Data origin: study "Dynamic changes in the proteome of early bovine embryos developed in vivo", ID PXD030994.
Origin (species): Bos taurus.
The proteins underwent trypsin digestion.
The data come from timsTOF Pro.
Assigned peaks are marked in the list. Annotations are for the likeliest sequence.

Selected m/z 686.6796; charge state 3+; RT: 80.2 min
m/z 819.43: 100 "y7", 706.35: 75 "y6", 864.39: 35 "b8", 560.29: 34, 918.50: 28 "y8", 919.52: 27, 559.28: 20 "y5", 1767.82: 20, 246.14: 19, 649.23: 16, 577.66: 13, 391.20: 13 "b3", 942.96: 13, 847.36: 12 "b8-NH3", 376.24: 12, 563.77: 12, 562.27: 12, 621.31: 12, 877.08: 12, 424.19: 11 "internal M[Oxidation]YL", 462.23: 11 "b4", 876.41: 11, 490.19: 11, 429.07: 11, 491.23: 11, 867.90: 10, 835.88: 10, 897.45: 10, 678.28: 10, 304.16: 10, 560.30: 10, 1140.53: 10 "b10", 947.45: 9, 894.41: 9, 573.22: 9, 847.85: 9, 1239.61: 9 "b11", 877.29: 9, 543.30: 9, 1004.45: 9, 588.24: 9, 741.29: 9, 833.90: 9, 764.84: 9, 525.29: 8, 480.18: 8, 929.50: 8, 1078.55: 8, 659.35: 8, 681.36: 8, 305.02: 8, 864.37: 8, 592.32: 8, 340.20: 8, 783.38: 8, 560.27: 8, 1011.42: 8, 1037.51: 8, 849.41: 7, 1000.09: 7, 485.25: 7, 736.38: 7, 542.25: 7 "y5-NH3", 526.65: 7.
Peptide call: YINAGTPM[Oxidation]YLVIFPEGTR - fairly high, 90%
Elemental formula: C95H144N22O27S | Precursor error: -5.9 ppm | Explained intensity: 38% | Bonds covered: 7 of 17 | Protein match: 1-acylglycerol-3-phosphate O-acyltransferase 5 (AGPAT5, A0A3S5ZPU2) | Measured neutral mass: 2057.017 Da